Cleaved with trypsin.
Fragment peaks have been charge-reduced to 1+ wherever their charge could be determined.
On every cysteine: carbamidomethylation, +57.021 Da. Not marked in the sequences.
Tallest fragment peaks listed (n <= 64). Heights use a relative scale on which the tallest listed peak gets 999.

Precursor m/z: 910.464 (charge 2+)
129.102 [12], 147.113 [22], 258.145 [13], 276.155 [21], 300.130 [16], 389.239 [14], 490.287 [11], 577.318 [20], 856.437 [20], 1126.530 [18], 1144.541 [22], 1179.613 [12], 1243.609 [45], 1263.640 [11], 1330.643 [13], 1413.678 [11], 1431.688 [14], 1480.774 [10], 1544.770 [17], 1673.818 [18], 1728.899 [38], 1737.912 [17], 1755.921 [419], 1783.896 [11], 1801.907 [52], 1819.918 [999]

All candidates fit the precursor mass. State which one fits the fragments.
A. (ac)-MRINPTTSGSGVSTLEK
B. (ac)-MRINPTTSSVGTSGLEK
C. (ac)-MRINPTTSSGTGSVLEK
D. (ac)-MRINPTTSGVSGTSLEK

Choose A, (ac)-MRINPTTSGSGVSTLEK. Compare the matched b and y ions: 13 for A, 8 for B, 8 for C and 10 for D.

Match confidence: 99%
Peak assignments: 129.102 y1-H2O, 147.113 y1, 258.145 y2-H2O, 276.155 y2, 389.239 y3, 490.287 y4, 577.318 y5, 856.437 b7, 1126.530 b11-H2O, 1144.541 b11, 1243.609 b12, 1263.640 y13, 1330.643 b13, 1413.678 b14-H2O, 1431.688 b14, 1544.770 b15, 1673.818 b16, 1819.918 prec